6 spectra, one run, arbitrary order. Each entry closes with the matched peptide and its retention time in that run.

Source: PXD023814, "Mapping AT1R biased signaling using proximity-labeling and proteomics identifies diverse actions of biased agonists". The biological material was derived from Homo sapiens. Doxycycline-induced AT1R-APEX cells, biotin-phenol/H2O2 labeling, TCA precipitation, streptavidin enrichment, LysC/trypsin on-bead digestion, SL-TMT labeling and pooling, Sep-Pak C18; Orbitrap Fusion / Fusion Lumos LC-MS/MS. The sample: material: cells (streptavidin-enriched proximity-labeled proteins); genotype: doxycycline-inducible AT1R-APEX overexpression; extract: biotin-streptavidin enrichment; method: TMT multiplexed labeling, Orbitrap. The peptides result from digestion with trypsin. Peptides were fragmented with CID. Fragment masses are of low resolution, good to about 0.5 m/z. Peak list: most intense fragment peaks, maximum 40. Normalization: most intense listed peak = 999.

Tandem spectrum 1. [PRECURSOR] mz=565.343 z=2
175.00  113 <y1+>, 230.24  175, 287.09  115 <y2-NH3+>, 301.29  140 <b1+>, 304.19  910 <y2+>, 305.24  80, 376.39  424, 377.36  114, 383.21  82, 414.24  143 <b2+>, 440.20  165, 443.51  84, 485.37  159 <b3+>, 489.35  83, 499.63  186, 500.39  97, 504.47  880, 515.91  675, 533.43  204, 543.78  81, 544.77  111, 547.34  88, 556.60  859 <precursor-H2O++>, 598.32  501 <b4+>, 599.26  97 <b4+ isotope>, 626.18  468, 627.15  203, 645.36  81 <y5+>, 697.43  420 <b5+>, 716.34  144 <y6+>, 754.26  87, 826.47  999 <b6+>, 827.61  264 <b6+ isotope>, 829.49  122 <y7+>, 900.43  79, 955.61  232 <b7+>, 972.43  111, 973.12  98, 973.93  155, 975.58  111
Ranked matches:
- [TMT6plex]-ALALVEER - 99%
RT (min): 23.6

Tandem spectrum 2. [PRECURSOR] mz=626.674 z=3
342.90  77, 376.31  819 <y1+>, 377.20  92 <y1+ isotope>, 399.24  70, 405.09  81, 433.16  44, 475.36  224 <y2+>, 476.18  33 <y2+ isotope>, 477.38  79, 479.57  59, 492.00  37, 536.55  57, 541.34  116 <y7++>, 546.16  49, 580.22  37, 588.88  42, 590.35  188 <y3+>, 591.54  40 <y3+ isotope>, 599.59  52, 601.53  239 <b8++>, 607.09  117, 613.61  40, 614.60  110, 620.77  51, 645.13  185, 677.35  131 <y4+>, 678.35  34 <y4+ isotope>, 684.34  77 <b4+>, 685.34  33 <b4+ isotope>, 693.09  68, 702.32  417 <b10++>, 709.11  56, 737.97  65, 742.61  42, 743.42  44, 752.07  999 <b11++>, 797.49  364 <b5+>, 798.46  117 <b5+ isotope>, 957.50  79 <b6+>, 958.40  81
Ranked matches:
- [TMT6plex]-LNNLIC[Carbamidomethyl]DESDVK[TMT6plex] - 99%
RT (min): 37.6

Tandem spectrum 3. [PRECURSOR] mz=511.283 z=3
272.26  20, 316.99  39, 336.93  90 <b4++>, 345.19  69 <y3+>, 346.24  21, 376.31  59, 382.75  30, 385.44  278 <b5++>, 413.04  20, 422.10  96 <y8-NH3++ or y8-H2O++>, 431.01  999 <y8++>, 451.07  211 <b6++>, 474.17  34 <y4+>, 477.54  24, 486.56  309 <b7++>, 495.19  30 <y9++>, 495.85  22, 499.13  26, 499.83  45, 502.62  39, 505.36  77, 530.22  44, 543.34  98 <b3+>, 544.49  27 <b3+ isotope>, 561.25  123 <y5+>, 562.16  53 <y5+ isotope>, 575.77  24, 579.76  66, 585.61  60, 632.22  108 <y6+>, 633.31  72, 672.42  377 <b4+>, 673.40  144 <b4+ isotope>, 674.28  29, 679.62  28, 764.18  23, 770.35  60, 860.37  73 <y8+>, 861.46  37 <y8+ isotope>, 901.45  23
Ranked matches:
- [TMT6plex]-TVIEPMASEGLR - 99%
RT (min): 27.0

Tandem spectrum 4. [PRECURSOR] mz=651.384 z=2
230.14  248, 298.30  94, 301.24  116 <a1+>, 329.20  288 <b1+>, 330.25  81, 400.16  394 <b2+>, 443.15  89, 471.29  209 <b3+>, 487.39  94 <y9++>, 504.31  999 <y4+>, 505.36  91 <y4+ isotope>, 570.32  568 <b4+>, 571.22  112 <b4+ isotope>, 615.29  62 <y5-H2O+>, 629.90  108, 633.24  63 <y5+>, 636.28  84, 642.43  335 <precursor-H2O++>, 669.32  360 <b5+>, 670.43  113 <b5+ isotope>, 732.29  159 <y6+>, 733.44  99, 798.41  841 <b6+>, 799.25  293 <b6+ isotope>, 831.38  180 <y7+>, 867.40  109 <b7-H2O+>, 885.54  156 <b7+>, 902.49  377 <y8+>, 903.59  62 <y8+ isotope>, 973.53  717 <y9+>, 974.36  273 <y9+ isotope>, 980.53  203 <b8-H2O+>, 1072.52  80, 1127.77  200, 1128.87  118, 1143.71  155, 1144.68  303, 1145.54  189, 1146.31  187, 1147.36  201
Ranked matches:
- [TMT6plex]-VAAVVESLER - 99%
RT (min): 38.1

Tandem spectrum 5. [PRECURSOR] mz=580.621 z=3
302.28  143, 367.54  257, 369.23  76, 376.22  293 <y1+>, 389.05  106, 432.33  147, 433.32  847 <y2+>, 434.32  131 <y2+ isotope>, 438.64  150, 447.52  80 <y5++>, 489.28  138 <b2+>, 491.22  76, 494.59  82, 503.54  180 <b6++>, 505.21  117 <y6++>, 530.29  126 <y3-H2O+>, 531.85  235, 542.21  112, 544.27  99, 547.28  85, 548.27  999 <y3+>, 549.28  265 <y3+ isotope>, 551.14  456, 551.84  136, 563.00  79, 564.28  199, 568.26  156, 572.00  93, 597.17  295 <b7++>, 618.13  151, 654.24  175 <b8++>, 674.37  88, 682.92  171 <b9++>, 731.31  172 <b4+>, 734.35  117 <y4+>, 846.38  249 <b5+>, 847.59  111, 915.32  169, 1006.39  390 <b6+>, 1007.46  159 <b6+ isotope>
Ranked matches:
- [TMT6plex]-C[Carbamidomethyl]VELDC[Carbamidomethyl]WDGK[TMT6plex] - 99%
RT (min): 32.7

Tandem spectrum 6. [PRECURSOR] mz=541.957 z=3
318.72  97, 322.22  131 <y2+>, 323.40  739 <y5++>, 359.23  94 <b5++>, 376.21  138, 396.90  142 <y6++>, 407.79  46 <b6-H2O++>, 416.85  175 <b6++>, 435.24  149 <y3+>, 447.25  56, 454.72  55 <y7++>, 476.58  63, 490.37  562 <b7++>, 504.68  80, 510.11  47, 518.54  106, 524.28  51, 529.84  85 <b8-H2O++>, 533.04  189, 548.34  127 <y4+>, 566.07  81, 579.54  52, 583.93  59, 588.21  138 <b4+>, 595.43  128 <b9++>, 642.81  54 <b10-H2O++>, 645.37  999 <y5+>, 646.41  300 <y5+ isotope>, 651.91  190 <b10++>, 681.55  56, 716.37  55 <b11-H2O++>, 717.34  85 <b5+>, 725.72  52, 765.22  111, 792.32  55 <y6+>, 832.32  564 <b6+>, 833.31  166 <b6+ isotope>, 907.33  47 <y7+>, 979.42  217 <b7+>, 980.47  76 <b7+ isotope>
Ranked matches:
- [TMT6plex]-AESAEDFPILFR - 99%
RT (min): 50.7